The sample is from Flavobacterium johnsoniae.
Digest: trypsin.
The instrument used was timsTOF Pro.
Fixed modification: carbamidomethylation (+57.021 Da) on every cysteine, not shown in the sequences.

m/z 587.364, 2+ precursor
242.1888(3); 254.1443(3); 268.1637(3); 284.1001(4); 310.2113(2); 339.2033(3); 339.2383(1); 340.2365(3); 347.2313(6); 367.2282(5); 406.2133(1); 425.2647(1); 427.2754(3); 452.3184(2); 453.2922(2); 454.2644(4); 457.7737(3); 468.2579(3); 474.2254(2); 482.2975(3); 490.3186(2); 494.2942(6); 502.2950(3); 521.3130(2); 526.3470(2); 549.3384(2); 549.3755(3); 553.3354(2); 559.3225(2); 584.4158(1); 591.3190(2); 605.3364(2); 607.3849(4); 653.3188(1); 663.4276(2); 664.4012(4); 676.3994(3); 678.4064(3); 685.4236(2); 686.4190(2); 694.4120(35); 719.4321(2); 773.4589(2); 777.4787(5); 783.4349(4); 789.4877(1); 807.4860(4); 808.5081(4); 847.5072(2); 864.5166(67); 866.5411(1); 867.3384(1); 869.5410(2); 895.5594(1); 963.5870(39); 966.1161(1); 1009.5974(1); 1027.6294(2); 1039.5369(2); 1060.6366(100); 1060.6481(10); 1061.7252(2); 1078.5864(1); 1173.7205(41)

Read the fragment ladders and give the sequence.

Precursor at m/z 587.364 and 2+, hence neutral mass 1172.713 Da.

y series (read from the C-terminus; start 19.018, water plus a proton):
y ion 347.2313: +328.2135 = an unresolved gap
y ion 494.2942: +147.0629 = F
y ion 607.3849: +113.0907 = L/I
y ion 694.4120: +87.0271 = S
y ion 807.4860: +113.0740 = L/I
y ion 864.5166: +57.0306 = G
y ion 963.5870: +99.0704 = V
y ion 1060.6366: +97.0496 = P
The gap from the last y ion to the whole peptide (MH+) is 113.08, which corresponds to L/I

From the N-terminus, the b series, with one proton (1.007) as its origin:
b ion 310.2113: +309.2040 = an unresolved gap
b ion 367.2282: +57.0169 = G
b ion 1027.6294: +660.4012 = an unresolved gap
Spacing between the final b ion and MH+ minus water: 128.08 = K

The complement of y 347.2313 lies 200.13 from b 1027.6294: a mass that would fit L/I + S, or T + V

The steps fix LPVGLSLF[gap 200.13]K, where a mass stands for residues that they leave open. Leu and Ile weigh the same, so both are written L.

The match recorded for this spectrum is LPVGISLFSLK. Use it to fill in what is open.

Gap 200.13 -> SL (200.116)
Peptide mass: 1172.717 Da (calculated).

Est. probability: 0.99
Explained peaks: 347.2313: y3 | 494.2942: y4 | 607.3849: y5 | 694.4120: y6 | 807.4860: y7 | 864.5166: y8 | 963.5870: y9 | 482.2975: y9^2 | 1060.6366: y10 | 310.2113: b3 | 367.2282: b4 | 1027.6294: b10 | 676.3994: y6-H2O | 339.2033: y6-NH3^2 | 789.4877: y7-H2O | 847.5072: y8-NH3 | 549.3384: b6-H2O | 1009.5974: b10-H2O | 339.2383: a4 | 1173.7205: prec | 454.2644: int PVGIS